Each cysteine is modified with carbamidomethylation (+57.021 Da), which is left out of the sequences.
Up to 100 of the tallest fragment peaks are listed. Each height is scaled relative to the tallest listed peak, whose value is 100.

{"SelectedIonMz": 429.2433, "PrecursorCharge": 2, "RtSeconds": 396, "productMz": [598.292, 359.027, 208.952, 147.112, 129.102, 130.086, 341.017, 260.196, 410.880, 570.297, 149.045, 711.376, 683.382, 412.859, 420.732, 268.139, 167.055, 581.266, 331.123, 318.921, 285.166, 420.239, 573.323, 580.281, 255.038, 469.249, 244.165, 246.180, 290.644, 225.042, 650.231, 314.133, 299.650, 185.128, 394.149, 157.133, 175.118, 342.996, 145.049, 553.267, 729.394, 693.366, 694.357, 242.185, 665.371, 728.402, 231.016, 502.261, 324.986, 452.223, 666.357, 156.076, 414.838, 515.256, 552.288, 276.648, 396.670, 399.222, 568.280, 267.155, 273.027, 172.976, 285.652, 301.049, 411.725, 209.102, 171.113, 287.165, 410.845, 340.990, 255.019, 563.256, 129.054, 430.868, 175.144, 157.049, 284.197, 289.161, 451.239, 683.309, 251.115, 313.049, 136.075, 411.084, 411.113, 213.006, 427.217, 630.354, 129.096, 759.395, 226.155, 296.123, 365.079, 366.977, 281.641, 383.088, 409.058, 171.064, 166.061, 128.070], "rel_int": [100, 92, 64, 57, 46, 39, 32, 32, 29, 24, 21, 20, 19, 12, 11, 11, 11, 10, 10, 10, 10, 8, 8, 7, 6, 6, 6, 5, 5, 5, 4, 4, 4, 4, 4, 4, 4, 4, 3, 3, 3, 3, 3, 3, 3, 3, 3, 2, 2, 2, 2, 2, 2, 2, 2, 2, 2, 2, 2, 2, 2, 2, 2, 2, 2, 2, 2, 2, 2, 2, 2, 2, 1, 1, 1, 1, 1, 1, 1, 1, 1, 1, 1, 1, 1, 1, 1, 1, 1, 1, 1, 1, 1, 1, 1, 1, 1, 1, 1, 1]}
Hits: {"QRPSEIK": 0.95}
Modifications: none
Calculated monoisotopic mass: 856.4767 Da
Protein's organism: Homo sapiens
Peak identities:
147.11: y1
260.20: y2
573.32: y5
287.17: y5^2
285.17: b2
469.25: b4
598.29: b5
299.65: b5^2
711.38: b6
129.10: y1-18
130.09: y1-17
242.19: y2-18
267.16: b2-18
268.14: b2-17
451.24: b4-18
452.22: b4-17
580.28: b5-18
581.27: b5-17
290.64: b5-18^2
693.37: b6-18
570.30: a5
683.38: a6
420.24: precursor-18^2
420.73: precursor-17^2
296.12: internal PSE-18
314.13: internal PSE
427.22: internal PSEI

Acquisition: Organism: Homo sapiens. The peptides come from proteins digested with trypsin. MS2 spectra: HCD, acquired on Q Exactive HF.